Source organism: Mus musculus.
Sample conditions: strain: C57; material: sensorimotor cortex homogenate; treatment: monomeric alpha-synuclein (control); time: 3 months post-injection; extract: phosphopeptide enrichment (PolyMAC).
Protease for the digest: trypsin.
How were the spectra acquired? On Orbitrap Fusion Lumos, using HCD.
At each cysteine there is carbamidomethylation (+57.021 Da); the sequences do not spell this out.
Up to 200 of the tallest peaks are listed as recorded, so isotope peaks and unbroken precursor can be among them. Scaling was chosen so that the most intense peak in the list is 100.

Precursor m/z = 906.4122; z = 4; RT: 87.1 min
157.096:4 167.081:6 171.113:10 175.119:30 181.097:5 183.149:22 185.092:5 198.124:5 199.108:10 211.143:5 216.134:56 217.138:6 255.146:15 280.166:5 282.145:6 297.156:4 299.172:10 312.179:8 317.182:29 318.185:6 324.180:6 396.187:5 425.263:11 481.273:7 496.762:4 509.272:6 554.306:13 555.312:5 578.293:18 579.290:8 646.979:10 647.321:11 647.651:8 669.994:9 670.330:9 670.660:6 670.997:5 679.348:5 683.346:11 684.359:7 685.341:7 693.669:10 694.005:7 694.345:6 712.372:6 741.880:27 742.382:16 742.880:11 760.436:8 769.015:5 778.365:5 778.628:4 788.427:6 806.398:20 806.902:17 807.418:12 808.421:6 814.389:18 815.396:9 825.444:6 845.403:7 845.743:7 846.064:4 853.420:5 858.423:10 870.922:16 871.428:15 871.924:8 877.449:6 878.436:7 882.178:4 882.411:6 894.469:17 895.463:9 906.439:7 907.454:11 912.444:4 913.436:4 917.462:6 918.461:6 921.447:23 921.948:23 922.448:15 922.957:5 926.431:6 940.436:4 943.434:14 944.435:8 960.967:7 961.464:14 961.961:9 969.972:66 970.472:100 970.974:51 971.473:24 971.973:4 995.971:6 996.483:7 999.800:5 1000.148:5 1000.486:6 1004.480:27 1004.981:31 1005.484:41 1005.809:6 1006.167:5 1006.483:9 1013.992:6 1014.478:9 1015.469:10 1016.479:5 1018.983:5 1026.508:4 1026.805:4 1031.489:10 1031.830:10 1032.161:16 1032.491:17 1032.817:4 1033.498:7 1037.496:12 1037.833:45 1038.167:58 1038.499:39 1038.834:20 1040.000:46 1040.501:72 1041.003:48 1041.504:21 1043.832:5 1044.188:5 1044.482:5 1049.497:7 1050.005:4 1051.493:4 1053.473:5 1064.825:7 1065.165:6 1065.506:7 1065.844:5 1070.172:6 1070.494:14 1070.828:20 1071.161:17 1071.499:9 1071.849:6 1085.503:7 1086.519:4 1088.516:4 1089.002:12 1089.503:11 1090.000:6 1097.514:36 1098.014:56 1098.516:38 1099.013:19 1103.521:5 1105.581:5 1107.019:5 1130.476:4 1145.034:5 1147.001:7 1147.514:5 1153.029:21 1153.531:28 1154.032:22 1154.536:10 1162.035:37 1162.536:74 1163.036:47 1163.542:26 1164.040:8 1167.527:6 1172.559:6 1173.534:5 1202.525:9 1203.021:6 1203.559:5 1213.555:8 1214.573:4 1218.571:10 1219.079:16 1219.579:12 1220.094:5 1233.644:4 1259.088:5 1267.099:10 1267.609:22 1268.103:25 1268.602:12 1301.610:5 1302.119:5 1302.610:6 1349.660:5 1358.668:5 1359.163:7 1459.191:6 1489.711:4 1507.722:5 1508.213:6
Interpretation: SKTPPSNLS(ph)PIEDAS(ph)PTEELRQAAEMEELHR, confident, 98%
Formula: C145H238N42O60P2S | Calculated mass: 3621.6059 Da | Mass error: +3.8 ppm | Backbone bonds with an ion: 22 of 30 | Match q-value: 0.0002 | Source protein: Protein bassoon (Bsn, O88737) | Precursor neutral mass: 3621.620 Da | Stretches of unproven order: S1-K2, P4-N7, S9-D13
Identified fragments: 175.119 [y1 +R]; 312.179 [y2 +H]; 425.263 [y3 +L]; 554.306 [y4 +E]; 683.346 [y5 +E]; 814.389 [y6 +M]; 943.434 [y7 +E]; 1014.478 [y8 +A]; 1085.503 [y9 +A]; 1213.555 [y10 +Q]; 685.341 [y11++ +R]; 741.880 [y12++ +L]; 806.398 [y13++ +E]; 870.922 [y14++ +E]; 921.447 [y15++ +T]; 969.972 [y16++ +P]; 646.979 [y16+++]; 1053.473 [y17++ +S(ph)]; 1089.002 [y18++ +A]; 216.134 [b2 +SK]; 317.182 [b3 +T]; 712.372 [b7]; 825.444 [b8 +L]; 912.444 [y15-H2O++]; 960.967 [y16-H2O++]; 961.464 [y16-NH3++]; 1004.480 [y17-H3PO4++]; 1040.000 [y18-H3PO4++]; 1097.514 [y19-H3PO4++]; 1162.035 [y20-H3PO4++]; 1202.525 [y20-NH3++]; 1218.571 [y21-H3PO4++]; 1267.099 [y22-H3PO4++]; 198.124 [b2-H2O]; 199.108 [b2-NH3]; 299.172 [b3-H2O]; 894.469 [b9-H3PO4]; 1233.644 [b12-H3PO4]; 157.096 [int PS-CO]; 167.081 [int PS-H2O]; 183.149 [int PI-CO]; 185.092 [int PS]; 211.143 [int PI]; 282.145 [int PPS]; 396.187 [int PPSN]; 509.272 [int PPSNL]; 217.138 [b2 M+1]; 318.185 [b3 M+1]; 555.312 [y4 M+1]; 742.382 [y12++ M+1]; 742.880 [y12++ M+2]; 806.902 [y13++ M+1]; 815.396 [y6 M+1]; 871.428 [y14++ M+1]; 871.924 [y14++ M+2]; 921.948 [y15++ M+1]; 922.448 [y15++ M+2]; 922.957 [y15++ M+3]; 944.435 [y7 M+1]; 961.961 [y16-NH3++ M+1]; 970.472 [y16++ M+1]; 970.974 [y16++ M+2]; 971.473 [y16++ M+3]; 1004.981 [y17-H3PO4++ M+1]; 1005.484 [y17-H3PO4++ M+2]; 1040.501 [y18-H3PO4++ M+1]; 1041.003 [y18-H3PO4++ M+2]; 1041.504 [y18-H3PO4++ M+3]; 1089.503 [y18++ M+1]; 1090.000 [y18++ M+2]; 1098.014 [y19-H3PO4++ M+1]; 1098.516 [y19-H3PO4++ M+2]; 1099.013 [y19-H3PO4++ M+3]; 1162.536 [y20-H3PO4++ M+1]; 1163.036 [y20-H3PO4++ M+2]; 1163.542 [y20-H3PO4++ M+3]; 1203.021 [y20-NH3++ M+1]; 1219.079 [y21-H3PO4++ M+1]; 1219.579 [y21-H3PO4++ M+2]; 1267.609 [y22-H3PO4++ M+1]; 1268.103 [y22-H3PO4++ M+2]; 1268.602 [y22-H3PO4++ M+3]